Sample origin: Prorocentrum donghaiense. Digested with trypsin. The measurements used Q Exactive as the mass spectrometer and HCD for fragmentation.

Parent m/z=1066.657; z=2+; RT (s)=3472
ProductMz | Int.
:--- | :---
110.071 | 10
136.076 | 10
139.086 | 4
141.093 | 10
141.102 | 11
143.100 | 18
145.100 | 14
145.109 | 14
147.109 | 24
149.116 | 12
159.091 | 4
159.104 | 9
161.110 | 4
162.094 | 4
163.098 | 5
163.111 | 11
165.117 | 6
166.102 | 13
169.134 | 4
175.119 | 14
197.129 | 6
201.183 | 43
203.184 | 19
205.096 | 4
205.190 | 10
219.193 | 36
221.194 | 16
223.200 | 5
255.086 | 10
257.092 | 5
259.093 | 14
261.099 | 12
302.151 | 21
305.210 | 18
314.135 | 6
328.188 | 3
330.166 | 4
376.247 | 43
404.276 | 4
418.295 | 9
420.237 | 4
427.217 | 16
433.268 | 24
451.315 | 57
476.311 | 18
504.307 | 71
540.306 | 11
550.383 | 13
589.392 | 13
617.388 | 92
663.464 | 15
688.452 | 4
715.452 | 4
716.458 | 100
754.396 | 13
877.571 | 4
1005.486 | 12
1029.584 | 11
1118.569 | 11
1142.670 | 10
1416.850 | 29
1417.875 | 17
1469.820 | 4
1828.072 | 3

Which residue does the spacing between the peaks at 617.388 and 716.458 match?
Spacing 99.070 -> valine (V), residue mass 99.068.

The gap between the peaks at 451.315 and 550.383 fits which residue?
A difference of 99.068 is observed; it matches valine (V), residue mass 99.068.

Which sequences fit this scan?
#1 (itraq8)-AGALVPSELIVDLVK(itraq8) (confidence 0.99)

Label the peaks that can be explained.
451.315 -> y1, 550.383 -> y2, 663.464 -> y3, 877.571 -> y5, 1416.850 -> y10, 376.247 -> b1, 433.268 -> b2, 504.307 -> b3, 617.388 -> b4, 716.458 -> b5, 1029.584 -> b8, 1142.670 -> b9, 476.311 -> a3, 589.392 -> a4, 169.134 -> internal VP-CO, 197.129 -> internal VP, 314.135 -> internal PSE, 330.166 -> internal SEL, 427.217 -> internal PSEL, 305.210 -> intact tag

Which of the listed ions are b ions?
b1, b2, b3, b4, b5, b8 and b9.

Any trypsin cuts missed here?
None were missed.

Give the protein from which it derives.
UBC core domain-containing protein (PCOR1329_LOCUS61413, A0ABN9VYG2, Prorocentrum cordatum), residues 407 to 421.